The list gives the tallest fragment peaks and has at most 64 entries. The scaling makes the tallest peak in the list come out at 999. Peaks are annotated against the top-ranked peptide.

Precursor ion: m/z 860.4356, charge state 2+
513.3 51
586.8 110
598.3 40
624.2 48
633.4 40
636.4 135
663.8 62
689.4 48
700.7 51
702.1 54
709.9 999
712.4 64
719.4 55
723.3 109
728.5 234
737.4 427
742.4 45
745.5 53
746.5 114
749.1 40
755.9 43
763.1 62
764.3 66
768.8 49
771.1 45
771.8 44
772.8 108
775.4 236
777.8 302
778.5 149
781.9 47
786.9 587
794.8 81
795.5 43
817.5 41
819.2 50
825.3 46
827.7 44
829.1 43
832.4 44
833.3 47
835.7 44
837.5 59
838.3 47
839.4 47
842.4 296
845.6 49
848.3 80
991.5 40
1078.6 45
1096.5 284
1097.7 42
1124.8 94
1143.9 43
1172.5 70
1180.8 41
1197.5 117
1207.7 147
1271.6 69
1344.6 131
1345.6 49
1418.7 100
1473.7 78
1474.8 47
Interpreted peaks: 624.2 is y5, 723.3 is y6, 1207.7 is y11, 1418.7 is y13, 709.9 is y13^2, 775.4 is y14^2, 513.3 is b5, 839.4 is b8, 1096.5 is b11, 1197.5 is b12, 1344.6 is b13, 1473.7 is b14, 737.4 is b14^2, 786.9 is b15^2, 1078.6 is b11-H2O, 728.5 is b14-H2O^2, 1097.7 is b11 M+1, 1345.6 is b13 M+1, 1474.8 is b14 M+1
Shortlist: {"GLMPNPKTGTVTFEVE": "99%"}
PTMs: none; Formula: C76H122N18O25S; Calculated monoisotopic mass: 1718.8549 Da; Explained intensity: 54%; Backbone bonds with an ion: 10 of 15; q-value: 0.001; Observed mass: 1718.857 Da; Specificity: one end was not made by the enzyme; Residues whose order the peaks leave open: G1-L2, P4-N5, P6-T8, G9-T10

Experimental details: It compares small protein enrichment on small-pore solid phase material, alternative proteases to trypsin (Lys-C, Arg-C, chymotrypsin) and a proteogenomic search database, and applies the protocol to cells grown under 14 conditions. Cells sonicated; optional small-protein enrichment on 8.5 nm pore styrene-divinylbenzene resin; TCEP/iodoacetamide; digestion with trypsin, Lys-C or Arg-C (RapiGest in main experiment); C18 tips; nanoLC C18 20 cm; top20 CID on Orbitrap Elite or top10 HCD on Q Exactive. The sample: organism: Bacillus subtilis; strain: 168 trp+; material: cells; extract: Arg-C digest; method: LTQ Orbitrap Elite, CID. Proteins were digested with trypsin. Fragmentation | CID. MS2 resolution: low (0.5 m/z tolerance).